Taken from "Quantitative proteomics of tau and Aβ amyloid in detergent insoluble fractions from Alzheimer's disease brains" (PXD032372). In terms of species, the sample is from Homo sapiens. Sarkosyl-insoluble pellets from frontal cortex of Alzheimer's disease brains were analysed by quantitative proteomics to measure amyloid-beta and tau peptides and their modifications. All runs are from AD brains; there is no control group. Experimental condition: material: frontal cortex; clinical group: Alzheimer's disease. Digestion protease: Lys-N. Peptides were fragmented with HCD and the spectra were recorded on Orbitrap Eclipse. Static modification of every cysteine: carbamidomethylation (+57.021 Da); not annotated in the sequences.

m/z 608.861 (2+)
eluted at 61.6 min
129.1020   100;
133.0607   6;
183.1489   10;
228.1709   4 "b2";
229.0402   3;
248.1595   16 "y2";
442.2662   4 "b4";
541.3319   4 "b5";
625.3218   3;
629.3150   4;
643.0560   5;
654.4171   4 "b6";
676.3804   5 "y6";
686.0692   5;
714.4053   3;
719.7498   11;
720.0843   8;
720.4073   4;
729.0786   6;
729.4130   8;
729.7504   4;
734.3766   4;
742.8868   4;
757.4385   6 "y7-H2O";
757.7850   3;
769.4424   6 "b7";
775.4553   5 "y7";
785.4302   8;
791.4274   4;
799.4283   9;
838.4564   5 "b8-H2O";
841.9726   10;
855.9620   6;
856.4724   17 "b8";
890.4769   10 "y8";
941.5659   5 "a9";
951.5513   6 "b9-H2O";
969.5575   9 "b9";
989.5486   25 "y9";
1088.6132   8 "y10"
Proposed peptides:
#1 KVVDVLDSIKT | 99%
Modified residues: none
Chemical formula: C54H97N13O18
Calculated mass: 1215.7075 Da
Matched intensity: 37%
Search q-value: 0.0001
Protein match: Carbonic anhydrase 2 (CA2, P00918)
Location: 158-168
Residues the ladder does not order: K10-T11